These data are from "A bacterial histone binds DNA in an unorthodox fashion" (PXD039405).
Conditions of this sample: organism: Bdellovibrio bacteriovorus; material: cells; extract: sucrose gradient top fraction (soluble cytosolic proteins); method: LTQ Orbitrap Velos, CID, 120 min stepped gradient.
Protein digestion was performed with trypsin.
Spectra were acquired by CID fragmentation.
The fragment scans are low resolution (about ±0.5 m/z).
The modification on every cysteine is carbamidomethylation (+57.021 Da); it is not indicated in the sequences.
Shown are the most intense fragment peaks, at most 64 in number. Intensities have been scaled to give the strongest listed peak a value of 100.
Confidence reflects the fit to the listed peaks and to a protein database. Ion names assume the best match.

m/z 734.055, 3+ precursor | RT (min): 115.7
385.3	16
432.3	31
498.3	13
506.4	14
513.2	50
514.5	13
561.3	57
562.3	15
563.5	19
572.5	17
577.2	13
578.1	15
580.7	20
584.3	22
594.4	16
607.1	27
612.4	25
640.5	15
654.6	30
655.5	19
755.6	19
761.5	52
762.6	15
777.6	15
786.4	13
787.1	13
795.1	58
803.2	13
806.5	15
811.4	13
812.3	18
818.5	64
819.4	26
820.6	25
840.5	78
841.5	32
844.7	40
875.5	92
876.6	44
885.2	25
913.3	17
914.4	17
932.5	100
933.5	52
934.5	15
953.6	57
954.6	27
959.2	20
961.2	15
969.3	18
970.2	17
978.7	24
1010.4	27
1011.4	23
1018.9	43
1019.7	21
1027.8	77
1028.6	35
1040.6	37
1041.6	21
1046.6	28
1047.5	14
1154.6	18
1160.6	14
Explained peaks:
432.3	y(4)
561.3	y(5)
761.5	y(7)
818.5	y(8)
875.5	y(9)
932.5	y(10)
1046.6	y(11)
1160.6	y(12)
795.1	y(16) 2+
844.7	y(17) 2+
513.2	b(5)
612.4	b(6)
840.5	b(8)
953.6	b(9)
1040.6	b(10)
1154.6	b(11)
578.1	b(11) 2+
885.2	b(18) 2+
1027.8	b(21) 2+
594.4	b(6)-H2O
562.3	y(5) iso1
762.6	y(7) iso1
819.4	y(8) iso1
841.5	b(8) iso1
876.6	y(9) iso1
933.5	y(10) iso1
954.6	b(9) iso1
1041.6	b(10) iso1
1047.5	y(11) iso1
Peptide call: KVDGLVLDLSNNGGGSLEDAVK (prob. 99%)
Modified residues: none | Calculated mass: 2199.1383 Da | Matched intensity: 64% | Bond coverage: 13 of 21 | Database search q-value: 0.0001 | Order taken from the database: K1-L5, L7-D8, S16-L17, D19-V21